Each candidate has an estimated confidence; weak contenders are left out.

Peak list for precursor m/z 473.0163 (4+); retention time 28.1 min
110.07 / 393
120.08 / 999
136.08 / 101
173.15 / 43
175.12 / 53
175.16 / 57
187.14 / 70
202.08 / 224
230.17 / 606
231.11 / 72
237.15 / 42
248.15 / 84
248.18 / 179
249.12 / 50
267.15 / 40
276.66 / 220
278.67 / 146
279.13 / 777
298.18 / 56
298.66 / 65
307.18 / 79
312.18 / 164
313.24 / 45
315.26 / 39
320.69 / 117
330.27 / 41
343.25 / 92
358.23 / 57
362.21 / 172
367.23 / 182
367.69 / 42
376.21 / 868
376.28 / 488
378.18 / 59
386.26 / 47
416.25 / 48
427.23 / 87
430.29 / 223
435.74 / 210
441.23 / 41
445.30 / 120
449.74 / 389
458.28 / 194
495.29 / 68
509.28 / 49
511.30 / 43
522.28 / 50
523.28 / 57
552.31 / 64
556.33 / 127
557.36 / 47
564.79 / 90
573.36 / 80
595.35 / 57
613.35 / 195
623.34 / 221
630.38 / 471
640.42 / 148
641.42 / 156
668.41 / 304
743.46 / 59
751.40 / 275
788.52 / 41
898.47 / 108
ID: [TMT6plex]-HQGAQFFTIGQS[Dehydrated]K[TMT6plex]
ID confidence: 0.90
Modifications: a TMT 6/10/11-plex tag on the N-terminus, dehydration on S12 and a TMT 6/10/11-plex tag on K13
Monoisotopic mass: 1888.0361 Da
Precursor mass error: -0.0 ppm
Intensity explained: 65%
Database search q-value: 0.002
Neutral mass: 1888.036 Da
Residues whose order the peaks leave open: none
Ion assignments:
110.07 / 393 immonium H
120.08 / 999 immonium F
136.08 / 101 ?
173.15 / 43 ?
175.12 / 53 ?
175.16 / 57 ?
187.14 / 70 ?
202.08 / 224 ?
230.17 / 606 cleaved tag
231.11 / 72 internal FT-H2O
237.15 / 42 ?
248.15 / 84 b2++
248.18 / 179 ?
249.12 / 50 internal FT
267.15 / 40 ?
276.66 / 220 b3++
278.67 / 146 y3-NH3++
279.13 / 777 ?
298.18 / 56 ?
298.66 / 65 ?
307.18 / 79 y4-NH3++
312.18 / 164 b4++
313.24 / 45 ?
315.26 / 39 ?
320.69 / 117 ?
330.27 / 41 ?
343.25 / 92 ?
358.23 / 57 ?
362.21 / 172 internal FTI
367.23 / 182 b1
367.69 / 42 b5-NH3++
376.21 / 868 b5++
376.28 / 488 y1
378.18 / 59 ?
386.26 / 47 ?
416.25 / 48 ?
427.23 / 87 ?
430.29 / 223 ?
435.74 / 210 ?
441.23 / 41 b6-NH3++
445.30 / 120 y2
449.74 / 389 b6++
458.28 / 194 ?
495.29 / 68 b2
509.28 / 49 internal FFTI
511.30 / 43 ?
522.28 / 50 ?
523.28 / 57 b7++
552.31 / 64 b3
556.33 / 127 y3-NH3
557.36 / 47 ?
564.79 / 90 b8-H2O++
573.36 / 80 y3
595.35 / 57 a4
613.35 / 195 y4-NH3
623.34 / 221 b4
630.38 / 471 y4
640.42 / 148 ?
641.42 / 156 ?
668.41 / 304 ?
743.46 / 59 y5
751.40 / 275 b5
788.52 / 41 ?
898.47 / 108 b6

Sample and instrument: Sample origin: Chryseobacterium sp. P567. Protease: trypsin. The fragmentation method was HCD, and the measurements were made on Orbitrap Exploris 480.